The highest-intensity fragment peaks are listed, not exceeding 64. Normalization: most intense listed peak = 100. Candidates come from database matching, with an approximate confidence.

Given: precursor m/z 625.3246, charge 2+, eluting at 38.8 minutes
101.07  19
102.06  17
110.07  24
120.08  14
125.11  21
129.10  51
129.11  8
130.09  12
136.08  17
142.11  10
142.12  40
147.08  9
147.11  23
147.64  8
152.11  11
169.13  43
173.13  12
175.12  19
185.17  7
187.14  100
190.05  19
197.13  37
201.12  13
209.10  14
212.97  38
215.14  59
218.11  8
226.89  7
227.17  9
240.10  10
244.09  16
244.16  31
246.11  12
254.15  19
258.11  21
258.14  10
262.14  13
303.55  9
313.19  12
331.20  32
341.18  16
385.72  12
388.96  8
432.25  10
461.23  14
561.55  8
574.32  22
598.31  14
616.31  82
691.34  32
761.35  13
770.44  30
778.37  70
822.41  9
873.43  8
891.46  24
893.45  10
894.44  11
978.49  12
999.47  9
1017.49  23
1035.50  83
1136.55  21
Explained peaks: 147.11 = y1 +K; 244.16 = y2 +P; 331.20 = y3 +S; 432.25 = y4 +T; 691.34 = y6 +GW[Oxidation]; 778.37 = y7 +S; 891.46 = y8 +L; 978.49 = y9 +S; 1035.50 = y10 +G; 1136.55 = y11 +T; 215.14 = b2 +LT; 129.10 = y1-18; 130.09 = y1-17; 313.19 = y3-18; 761.35 = y7-17; 873.43 = y8-18; 1017.49 = y10-18; 197.13 = b2-18; 254.15 = b3-18; 341.18 = b4-18; 187.14 = a2; 173.13 = internal SL-28; 201.12 = internal SL; 246.11 = internal TGS; 258.14 = internal GSL
Top candidate: LTGSLSGW[Oxidation]TSPK
Match probability: 0.75
Neutral mass: 1248.635 Da

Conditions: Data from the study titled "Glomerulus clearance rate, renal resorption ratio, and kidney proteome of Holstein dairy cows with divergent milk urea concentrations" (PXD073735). Species: Bos taurus. Sample details: strain: German Holstein; material: kidney cortex and medulla; medium: total mixed ration, 15% crude protein. Proteins were cut into peptides with trypsin. The experiment used Q Exactive HF as its mass spectrometer.